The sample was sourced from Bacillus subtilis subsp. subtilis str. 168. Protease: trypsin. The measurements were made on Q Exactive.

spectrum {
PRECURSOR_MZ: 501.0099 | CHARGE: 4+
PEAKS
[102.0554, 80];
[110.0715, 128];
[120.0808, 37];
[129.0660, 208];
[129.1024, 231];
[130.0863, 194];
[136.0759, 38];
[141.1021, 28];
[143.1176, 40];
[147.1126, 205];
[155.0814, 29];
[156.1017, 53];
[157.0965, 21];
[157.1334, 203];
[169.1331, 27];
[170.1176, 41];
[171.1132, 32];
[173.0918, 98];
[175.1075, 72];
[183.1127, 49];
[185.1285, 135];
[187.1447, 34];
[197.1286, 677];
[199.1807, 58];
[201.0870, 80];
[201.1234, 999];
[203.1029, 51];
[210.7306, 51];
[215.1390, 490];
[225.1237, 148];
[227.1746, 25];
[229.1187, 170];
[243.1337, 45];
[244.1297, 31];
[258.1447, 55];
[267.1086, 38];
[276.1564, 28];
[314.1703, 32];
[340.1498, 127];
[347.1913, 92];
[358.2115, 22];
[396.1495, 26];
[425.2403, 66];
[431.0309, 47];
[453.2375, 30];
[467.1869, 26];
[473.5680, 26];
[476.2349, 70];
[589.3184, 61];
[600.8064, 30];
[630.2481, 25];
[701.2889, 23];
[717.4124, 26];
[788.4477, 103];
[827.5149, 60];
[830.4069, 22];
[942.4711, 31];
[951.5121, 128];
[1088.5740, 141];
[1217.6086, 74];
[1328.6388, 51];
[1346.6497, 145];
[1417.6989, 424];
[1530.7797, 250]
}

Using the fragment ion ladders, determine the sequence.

The precursor has m/z 501.0099 and charge 4+, which gives a neutral mass of 2000.010 Da.

y series, C-terminal residue first, counted from water plus a proton (19.018):
y1 147.1126: +128.0948 = K
y2 276.1564: +129.0438 = E
y3 347.1913: +71.0349 = A
y4 476.2349: +129.0436 = E
y5 589.3184: +113.0835 = L/I
y6 717.4124: +128.0940 = K
y7 788.4477: +71.0353 = A
y8 951.5121: +163.0644 = Y
y9 1088.5740: +137.0619 = H
y10 1217.6086: +129.0346 = E
y11 1346.6497: +129.0411 = E
y12 1417.6989: +71.0492 = A
y13 1530.7797: +113.0808 = L/I
Delta mass, final y ion to intact peptide (MH+): 470.24 = an open gap

What the steps support is <gap 470.24>LAEEHYAKLEAEK; they leave the rest open. Each L may be isoleucine.

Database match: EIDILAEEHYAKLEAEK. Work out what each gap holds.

Gap 470.24 -> EIDI (470.238)
The peptide's calculated mass is 2000.010 Da.

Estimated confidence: 0.99
Assigned peaks: a1 (102.06); imm H (110.07); y1-H2O (129.10); y1-NH3 (130.09); imm Y (136.08); y1 (147.11); internal LA-CO (157.13); internal AE-CO (173.09); internal LA (185.13); internal IL-CO (199.18); internal AE (201.09); internal ID-CO (201.12); a2 (215.14); b2-H2O (225.12); internal IL (227.17); internal ID (229.12); b2 (243.13); y2-H2O (258.14); internal EH (267.11); y2 (276.16); internal LAE (314.17); b3-H2O (340.15); y3 (347.19); internal EEH (396.15); b4-H2O (453.24); internal AEEH (467.19); y4 (476.23); y5 (589.32); y6 (717.41); y7 (788.45); y8 (951.51); y9 (1088.57); y10 (1217.61); y11-H2O (1328.64); y11 (1346.65); y12 (1417.70); y13 (1530.78)